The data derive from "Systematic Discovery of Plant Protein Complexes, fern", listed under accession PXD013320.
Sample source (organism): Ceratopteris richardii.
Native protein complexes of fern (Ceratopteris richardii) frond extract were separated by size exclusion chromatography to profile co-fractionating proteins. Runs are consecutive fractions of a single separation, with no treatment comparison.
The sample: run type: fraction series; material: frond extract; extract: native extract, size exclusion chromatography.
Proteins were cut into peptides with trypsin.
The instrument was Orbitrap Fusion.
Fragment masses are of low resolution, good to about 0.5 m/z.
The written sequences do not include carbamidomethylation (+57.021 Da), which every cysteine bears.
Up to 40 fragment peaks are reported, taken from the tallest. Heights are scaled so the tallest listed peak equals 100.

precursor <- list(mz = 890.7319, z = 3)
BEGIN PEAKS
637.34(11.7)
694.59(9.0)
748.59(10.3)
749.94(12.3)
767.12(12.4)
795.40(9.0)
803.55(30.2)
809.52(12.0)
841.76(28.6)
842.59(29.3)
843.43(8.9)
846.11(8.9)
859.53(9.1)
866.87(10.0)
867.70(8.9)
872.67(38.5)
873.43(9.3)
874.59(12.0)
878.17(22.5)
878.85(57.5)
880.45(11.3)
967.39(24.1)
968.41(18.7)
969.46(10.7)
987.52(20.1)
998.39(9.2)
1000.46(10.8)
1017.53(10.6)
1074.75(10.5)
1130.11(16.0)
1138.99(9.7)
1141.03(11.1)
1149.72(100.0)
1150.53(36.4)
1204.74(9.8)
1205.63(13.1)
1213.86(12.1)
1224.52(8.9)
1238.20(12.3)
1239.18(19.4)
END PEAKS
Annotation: 1149.72 = y19(2+), 967.39 = y8, 987.52 = y16(2+), 968.41 = y8 isotope, 1213.86 = y20(2+), 809.52 = y13(2+), 637.34 = y5, 880.45 = y7, 1017.53 = b17(2+), 866.87 = y14(2+), 1224.52 = y10
Top hit: FPQPQVIQDNEQAWSQDDEFAR with a sodium ion in place of a proton (+21.982 Da) (unlocalised)
Estimated probability: 40%
Alternative assignments: something else (60%)
Precursor neutral mass: 2669.174 Da